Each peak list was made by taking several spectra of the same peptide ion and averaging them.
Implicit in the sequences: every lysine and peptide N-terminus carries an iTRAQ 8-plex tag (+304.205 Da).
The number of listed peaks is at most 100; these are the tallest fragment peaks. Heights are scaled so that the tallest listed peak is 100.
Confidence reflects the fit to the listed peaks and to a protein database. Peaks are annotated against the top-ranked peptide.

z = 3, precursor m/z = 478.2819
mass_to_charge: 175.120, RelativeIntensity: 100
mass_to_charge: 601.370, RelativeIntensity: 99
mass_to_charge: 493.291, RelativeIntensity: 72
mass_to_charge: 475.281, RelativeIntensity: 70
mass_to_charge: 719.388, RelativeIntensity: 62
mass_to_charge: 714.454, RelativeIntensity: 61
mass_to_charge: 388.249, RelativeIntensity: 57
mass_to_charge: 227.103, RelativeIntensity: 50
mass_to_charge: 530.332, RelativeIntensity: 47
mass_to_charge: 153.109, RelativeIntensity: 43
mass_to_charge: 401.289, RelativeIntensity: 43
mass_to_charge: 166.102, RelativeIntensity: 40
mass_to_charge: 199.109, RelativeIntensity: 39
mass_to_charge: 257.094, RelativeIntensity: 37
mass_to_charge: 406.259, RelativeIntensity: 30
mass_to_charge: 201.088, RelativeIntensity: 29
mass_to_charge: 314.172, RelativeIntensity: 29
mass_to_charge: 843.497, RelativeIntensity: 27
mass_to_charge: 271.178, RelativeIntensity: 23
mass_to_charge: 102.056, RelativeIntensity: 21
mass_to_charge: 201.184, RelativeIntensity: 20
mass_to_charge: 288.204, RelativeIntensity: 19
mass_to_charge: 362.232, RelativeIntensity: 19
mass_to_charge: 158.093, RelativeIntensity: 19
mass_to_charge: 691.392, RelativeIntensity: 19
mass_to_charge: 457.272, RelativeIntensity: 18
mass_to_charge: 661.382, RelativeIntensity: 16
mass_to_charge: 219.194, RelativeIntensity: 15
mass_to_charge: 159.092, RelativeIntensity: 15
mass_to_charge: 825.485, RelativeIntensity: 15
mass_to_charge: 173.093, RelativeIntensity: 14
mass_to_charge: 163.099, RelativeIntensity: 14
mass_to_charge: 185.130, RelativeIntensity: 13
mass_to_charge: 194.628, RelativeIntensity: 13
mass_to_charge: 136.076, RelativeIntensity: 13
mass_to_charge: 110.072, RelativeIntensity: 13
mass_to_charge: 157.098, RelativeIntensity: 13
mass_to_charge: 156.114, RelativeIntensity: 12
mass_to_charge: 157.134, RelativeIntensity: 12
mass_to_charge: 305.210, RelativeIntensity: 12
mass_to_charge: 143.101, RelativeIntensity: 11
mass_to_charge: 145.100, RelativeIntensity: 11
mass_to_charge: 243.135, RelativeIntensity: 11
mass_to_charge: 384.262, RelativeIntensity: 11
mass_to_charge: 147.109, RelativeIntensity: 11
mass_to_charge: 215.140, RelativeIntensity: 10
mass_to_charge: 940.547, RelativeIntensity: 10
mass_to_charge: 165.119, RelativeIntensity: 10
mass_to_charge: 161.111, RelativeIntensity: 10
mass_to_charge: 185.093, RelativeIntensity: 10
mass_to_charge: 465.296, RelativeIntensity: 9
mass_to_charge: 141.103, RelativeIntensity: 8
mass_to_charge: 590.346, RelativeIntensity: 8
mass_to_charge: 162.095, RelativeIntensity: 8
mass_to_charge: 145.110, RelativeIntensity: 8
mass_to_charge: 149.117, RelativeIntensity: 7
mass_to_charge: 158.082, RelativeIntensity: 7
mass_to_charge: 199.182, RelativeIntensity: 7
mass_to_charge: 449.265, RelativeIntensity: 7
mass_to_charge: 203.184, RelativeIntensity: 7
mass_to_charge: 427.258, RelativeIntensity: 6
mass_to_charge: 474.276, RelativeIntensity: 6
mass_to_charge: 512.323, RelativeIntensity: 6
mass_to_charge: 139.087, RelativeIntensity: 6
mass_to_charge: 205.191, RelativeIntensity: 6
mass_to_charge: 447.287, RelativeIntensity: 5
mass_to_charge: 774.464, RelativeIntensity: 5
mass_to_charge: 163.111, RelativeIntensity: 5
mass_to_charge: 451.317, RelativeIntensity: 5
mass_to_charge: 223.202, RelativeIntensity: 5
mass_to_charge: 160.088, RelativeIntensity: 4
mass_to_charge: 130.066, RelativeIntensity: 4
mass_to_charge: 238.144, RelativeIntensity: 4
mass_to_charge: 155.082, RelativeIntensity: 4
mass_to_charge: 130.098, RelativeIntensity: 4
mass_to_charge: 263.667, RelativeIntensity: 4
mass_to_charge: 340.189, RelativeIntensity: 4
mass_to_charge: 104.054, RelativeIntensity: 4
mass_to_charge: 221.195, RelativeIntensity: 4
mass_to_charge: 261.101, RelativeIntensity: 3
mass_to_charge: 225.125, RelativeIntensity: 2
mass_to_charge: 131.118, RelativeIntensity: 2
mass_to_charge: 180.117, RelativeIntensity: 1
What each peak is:
175.120	y1
601.370	y5
493.291	b2
475.281	b2-H2O
719.388	b4
714.454	y6
227.103	internal-PE
530.332	y4
401.289	y3
199.109	internal-PE-CO
406.259	b1
201.088	internal-AE
314.172	internal-ELA
843.497	y7
271.178	y2-NH3
102.056	imm(E)
288.204	y2
158.093	y1-NH3
691.392	a4
825.485	y7-H2O
173.093	internal-AE-CO
185.130	internal-LA
157.098	internal-SP-CO
157.134	internal-LA-CO
305.210	tag ion
243.135	internal-EL
384.262	y3-NH3
215.140	internal-EL-CO
940.547	y8
185.093	internal-SP
465.296	a2
590.346	b3
427.258	internal-LAEL
512.323	y4-H2O
340.189	internal-PEL
225.125	internal-EL-H2O
Match: TSPELAELLR
Match probability: 99%
Molecular formula: C56[13C]7H109N16[15N]O20
Calculated mass: 1431.8240 Da
Share of listed intensity explained: 66%
From protein: Uncharacterized protein YjbR (yjbR, P0AF50)
Residues: 52-61
Protein's organism: Escherichia coli
Order taken from the database: none

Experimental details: Organism: Escherichia coli. For these spectra the fragmentation method was HCD.